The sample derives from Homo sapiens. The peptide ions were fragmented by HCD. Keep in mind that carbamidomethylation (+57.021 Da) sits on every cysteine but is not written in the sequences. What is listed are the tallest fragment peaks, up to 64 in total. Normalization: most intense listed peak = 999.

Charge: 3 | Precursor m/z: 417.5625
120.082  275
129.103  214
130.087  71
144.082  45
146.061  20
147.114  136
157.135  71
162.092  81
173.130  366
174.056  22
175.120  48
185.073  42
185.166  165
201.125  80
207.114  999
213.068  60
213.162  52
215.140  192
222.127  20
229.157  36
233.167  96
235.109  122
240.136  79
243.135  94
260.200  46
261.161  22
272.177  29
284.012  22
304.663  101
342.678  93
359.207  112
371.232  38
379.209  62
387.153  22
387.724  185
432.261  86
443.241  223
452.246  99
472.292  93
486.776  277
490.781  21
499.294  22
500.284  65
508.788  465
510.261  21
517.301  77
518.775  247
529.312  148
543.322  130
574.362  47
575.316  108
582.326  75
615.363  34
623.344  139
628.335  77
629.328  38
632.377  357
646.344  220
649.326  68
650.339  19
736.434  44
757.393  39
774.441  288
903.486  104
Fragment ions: y1 +K = 147.114; y2 +L = 260.200; y4 +EQ = 517.301; y5 +E = 646.344; y6 +K = 774.441; y6++ = 387.724; y7 +E = 903.486; y7++ = 452.246; y8++ +L = 508.788; y9++ +F = 582.326; b2 +SF = 235.109; y1-H2O = 129.103; y1-NH3 = 130.087; y3-NH3 = 371.232; y4-H2O = 499.294; y5-H2O = 628.335; y6-NH3++ = 379.209; y7-H2O++ = 443.241; a2 = 207.114; int. LE-CO = 215.140; int. FL-CO = 233.167; int. LE = 243.135; int. FL = 261.161; int. EEQ = 387.153; F immonium = 120.082
Candidate: SFLEKEEQLK 99%
PTMs: none
Theoretical neutral mass: 1249.6554 Da
Protein match: Protein FAM161B (FAM161B, Q96MY7)
Protein's organism: Homo sapiens
Observed mass: 1249.666 Da